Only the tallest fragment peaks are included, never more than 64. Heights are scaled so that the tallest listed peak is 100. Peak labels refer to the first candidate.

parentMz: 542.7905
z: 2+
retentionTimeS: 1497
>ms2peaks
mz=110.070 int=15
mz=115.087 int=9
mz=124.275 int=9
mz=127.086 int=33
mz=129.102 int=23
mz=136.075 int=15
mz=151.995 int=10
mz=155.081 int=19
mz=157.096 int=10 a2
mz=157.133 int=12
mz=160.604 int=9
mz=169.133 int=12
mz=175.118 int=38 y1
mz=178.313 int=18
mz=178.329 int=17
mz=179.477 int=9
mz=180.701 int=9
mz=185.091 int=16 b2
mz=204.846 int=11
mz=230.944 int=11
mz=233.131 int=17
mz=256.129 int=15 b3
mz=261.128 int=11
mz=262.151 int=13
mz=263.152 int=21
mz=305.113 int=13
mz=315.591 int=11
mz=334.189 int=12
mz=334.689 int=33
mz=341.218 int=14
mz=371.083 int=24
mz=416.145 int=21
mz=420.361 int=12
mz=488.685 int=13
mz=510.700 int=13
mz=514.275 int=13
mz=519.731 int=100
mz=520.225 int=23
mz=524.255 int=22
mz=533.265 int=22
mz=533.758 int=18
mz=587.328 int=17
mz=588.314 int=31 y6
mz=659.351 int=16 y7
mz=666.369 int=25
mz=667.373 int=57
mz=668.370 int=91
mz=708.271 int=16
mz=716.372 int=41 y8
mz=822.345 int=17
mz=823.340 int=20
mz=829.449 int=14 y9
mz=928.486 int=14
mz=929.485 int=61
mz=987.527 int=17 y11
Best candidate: PSAIGAPSSAAR - firm, 99%
Monoisotopic mass: 1083.5673 Da | Explained intensity: 17% | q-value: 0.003 | Order not fixed by the main ion series: P7-A11

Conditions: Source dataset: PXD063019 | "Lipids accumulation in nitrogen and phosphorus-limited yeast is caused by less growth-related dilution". Organisms in this study: Yarrowia lipolytica and Rhodotorula toruloides. For digestion, trypsin was used. The fragments were produced by HCD.